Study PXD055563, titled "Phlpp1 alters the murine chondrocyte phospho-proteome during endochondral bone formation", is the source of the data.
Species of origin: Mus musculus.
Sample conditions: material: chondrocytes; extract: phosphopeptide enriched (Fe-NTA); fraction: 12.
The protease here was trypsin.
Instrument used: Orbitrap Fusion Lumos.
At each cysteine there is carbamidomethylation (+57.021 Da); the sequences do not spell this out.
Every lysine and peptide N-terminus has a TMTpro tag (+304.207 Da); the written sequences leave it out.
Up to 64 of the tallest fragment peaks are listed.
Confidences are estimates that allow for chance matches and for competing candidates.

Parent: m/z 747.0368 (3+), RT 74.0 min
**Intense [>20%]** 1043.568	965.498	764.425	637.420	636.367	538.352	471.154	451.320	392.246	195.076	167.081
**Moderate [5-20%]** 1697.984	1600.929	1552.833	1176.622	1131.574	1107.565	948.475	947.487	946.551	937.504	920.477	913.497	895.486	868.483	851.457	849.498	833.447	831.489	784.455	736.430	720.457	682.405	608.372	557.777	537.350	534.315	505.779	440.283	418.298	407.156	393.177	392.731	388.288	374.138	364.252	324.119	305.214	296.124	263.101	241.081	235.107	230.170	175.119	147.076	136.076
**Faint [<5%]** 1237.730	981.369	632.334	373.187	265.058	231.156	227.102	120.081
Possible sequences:
#1 SPFQSNPS[Phospho]PEM[Oxidation]VSK, 0.99
Molecular formula: C82[13C]14H154N19[15N]4O33PS | Calculated mass: 2238.0889 Da | Share of listed intensity explained: 63% | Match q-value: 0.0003 | Taxon: Mus musculus | Observed mass: 2238.089 Da
Assignments: Imm-F = 120.081, int. PE = 227.102, int. PS[Phospho] = 265.058, intact tag = 305.214, a(1) = 364.252, int. PFQ = 373.187, int. PEM[Oxidation] = 374.138, b(1) = 392.246, y(4)^2 = 392.731, y(1) = 451.320, y(6)^2 = 505.779, y(2) = 538.352, a(3) = 608.372, b(3) = 636.367, y(3) = 637.420, y(4)-CH4SO = 720.457, a(4) = 736.430, b(4) = 764.425, y(4) = 784.455, b(5)-H2O = 833.447, y(5)-CH4SO = 849.498, b(5) = 851.457, y(5)-H2O = 895.486, y(5) = 913.497, a(6) = 937.504, y(6)-CH4SO = 946.551, b(6)-H2O = 947.487, b(6)-NH3 = 948.475, b(6) = 965.498, b(8)-H3PO4 = 1131.574, y(8)-H3PO4 = 1176.622